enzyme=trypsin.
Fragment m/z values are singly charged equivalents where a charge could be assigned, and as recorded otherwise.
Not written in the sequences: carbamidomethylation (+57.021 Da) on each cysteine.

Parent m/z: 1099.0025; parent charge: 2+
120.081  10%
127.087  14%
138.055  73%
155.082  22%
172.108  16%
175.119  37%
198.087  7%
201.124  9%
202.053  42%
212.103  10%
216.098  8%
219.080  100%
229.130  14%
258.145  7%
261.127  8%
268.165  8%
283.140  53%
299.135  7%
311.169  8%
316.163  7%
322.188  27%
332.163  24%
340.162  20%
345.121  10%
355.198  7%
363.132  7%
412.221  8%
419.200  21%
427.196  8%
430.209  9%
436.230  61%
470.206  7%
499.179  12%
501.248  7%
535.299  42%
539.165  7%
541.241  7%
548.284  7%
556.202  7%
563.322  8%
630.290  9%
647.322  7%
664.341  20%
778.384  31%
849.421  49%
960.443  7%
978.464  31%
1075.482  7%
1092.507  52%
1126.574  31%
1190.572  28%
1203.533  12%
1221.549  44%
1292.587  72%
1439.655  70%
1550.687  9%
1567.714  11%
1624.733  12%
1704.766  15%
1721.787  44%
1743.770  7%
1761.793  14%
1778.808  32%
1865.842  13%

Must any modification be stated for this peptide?
Yes - oxidation on M2.

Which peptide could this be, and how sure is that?
AM[+15.9949]LSGPGQFAENEANEVNFR [99%]

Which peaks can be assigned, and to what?
- 175.119: y1
- 322.188: y2
- 436.230: y3
- 535.299: y4
- 664.341: y5
- 778.384: y6
- 849.421: y7
- 978.464: y8
- 1092.507: y9
- 1221.549: y10
- 1292.587: y11
- 1439.655: y12
- 1567.714: y13
- 1624.733: y14
- 1721.787: y15
- 1778.808: y16
- 1865.842: y17
- 219.080: b2
- 332.163: b3
- 419.200: b4
- 630.290: b7
- 1075.482: y9-NH3
- 1203.533: y10-H2O
- 1550.687: y13-NH3
- 1704.766: y15-NH3
- 155.082: b2-CH4SO
- 268.165: b3-CH4SO
- 355.198: b4-CH4SO
- 412.221: b5-CH4SO
- 1743.770: b17-H2O
- 201.124: LS internal
- 212.103: GPG internal
- 258.145: LSG internal
- 261.127: M[+15.9949]L internal
- 283.140: PGQ internal
- 299.135: SGPG internal
- 340.162: GPGQ internal
- 430.209: PGQF internal
- 501.248: PGQFA internal
- 120.081: immonium F

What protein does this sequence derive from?
Elongin-C (LOC118277301, A0A9R0DG24, Spodoptera frugiperda), residues 88 to 107 (shared; other genes: 2).

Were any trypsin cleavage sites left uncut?
It has none.

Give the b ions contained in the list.
b2, b3, b4 and b7.